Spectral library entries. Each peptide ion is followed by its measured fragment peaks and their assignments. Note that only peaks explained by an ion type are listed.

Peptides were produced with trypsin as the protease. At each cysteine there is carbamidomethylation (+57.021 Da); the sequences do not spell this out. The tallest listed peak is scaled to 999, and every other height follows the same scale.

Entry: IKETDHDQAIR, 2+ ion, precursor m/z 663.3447
110.071 999 H immonium
242.186 34 b2
371.232 20 b3
487.297 37 y4
533.743 16 y9-H2O++
542.753 38 y9++
602.324 29 y5
606.802 172 y10++
739.378 131 y6
955.450 66 y8
1084.495 202 y9
ID confidence: very high, 99%